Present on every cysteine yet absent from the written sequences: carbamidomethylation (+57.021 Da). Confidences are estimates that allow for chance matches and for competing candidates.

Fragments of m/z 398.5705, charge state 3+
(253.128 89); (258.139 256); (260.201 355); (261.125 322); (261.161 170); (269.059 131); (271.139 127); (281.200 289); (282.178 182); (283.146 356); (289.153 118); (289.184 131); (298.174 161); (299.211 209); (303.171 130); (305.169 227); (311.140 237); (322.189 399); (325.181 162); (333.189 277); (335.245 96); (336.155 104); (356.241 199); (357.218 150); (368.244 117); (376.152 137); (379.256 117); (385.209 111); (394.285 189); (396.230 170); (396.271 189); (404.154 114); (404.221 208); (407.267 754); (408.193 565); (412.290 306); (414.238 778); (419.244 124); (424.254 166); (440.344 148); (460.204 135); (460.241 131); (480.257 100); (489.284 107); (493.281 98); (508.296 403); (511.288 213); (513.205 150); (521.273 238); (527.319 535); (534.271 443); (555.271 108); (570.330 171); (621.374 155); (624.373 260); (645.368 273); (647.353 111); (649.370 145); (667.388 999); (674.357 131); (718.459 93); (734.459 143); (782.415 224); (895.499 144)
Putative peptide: LGKIDPYFLK 99%
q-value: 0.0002
Protein match: UDP-arabinopyranose mutase (LOC123448522, A0A8I7B754)
Location: 327-336
Protein's organism: Hordeum vulgare
Residues the ladder does not order: L1-K3, L9-K10
Identified fragments:
- y2+, 260.201
- b3-H2O+, 281.200
- b3-NH3+, 282.178
- b3+, 299.211
- internal-KID, 357.218
- internal-DPY, 376.152
- b7-H2O++, 385.209
- b4-H2O+, 394.285
- y3+, 407.267
- internal-PYF, 408.193
- b4+, 412.290
- internal-GKID, 414.238
- b5+, 527.319
- y4+, 570.330
- b6+, 624.373
- y5+, 667.388
- y6+, 782.415
- y7+, 895.499

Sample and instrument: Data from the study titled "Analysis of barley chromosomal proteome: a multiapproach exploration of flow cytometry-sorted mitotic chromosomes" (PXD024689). The specimen is from Hordeum vulgare. Conditions of this sample: strain: Morex. Cleavage enzyme: trypsin. The instrument used was maXis.